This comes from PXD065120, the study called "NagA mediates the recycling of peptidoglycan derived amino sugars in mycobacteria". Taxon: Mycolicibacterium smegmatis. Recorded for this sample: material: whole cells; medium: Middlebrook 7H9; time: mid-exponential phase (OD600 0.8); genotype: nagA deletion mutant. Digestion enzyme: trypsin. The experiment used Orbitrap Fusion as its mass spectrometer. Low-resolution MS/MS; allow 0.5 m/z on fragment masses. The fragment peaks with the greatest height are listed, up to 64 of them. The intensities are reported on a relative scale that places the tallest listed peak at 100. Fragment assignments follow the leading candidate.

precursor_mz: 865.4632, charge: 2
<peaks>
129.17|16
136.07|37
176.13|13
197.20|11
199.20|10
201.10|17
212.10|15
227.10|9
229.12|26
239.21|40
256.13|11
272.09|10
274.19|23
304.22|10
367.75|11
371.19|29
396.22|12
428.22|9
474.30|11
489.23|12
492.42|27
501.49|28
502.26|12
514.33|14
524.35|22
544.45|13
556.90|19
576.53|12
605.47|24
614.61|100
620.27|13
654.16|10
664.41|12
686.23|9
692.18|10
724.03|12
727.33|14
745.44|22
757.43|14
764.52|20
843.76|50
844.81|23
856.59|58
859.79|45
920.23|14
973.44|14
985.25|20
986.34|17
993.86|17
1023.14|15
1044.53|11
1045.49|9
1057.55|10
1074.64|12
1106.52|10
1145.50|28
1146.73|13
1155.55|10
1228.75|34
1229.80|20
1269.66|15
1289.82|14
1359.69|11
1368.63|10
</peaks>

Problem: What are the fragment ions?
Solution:
474.30 y(5)
745.44 y(8) +AIS
973.44 y(10) +VE
1044.53 y(11) +A
1145.50 y(12) +T
1359.69 y(14) +TL
256.13 b(2) +VR
371.19 b(3) +D
686.23 b(6) +TLT
757.43 b(7) +A
272.09 y(3)-NH3
727.33 y(8)-H2O
239.21 b(2)-NH3
856.59 precursor-H2O++

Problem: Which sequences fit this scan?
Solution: VRDTLTAVEAISNAGGR 0.99